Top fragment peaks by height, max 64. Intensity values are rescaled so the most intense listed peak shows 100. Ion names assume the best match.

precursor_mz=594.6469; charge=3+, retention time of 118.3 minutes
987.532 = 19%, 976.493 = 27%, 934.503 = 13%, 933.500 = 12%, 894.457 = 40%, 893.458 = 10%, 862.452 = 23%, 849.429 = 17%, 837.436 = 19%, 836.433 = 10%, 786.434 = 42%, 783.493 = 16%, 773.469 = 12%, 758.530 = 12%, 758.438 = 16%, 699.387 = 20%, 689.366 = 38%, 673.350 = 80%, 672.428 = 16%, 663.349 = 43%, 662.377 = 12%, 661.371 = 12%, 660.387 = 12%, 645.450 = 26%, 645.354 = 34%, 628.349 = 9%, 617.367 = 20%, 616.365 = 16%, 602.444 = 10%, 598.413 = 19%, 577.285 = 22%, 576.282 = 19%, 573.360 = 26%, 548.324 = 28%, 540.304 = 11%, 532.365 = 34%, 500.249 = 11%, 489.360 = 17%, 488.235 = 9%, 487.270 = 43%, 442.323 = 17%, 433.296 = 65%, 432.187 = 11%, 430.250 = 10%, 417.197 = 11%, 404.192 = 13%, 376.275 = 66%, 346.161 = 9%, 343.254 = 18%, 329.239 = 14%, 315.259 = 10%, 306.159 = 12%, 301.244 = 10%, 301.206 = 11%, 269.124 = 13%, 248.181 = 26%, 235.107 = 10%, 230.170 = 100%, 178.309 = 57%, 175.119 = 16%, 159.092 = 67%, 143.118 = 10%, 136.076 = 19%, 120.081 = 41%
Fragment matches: 230.170: tag ion, 673.350: b4, 159.092: immonium W, 376.275: y1, 433.296: y2, 487.270: b3, 663.349: y4, 786.434: b5, 120.081: immonium F, 645.354: a4, 548.324: y3, 849.429: y5, 758.438: a5, 934.503: b6 13C, 933.500: b6, 301.206: b1, 430.250: b2
Possible sequences:
* [TMT6plex]-AEGWLFWDDGK[TMT6plex]	99%
Elemental formula: C79[13C]8H122N16[15N]2O22
Theoretical neutral mass: 1780.9190 Da
Bonds covered: 10 of 10
Protein match: Sucrase-isomaltase, intestinal (Mgam, A0A571BF69)
Species: Mus musculus
Observed mass: 1780.919 Da

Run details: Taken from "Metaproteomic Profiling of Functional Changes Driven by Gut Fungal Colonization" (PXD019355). Source organism: Mus musculus. Jejunal tissue lysed by bead-beating, trypsin digested, TMT 6-plex labelled, C18 nanoLC 120 min gradient, Orbitrap Fusion Lumos with MS2 and MS3 (SPS) acquisition. Sample details: material: jejunal tissue. The enzyme used for digestion was trypsin. The spectra come from Orbitrap Fusion Lumos, and fragmentation was by HCD.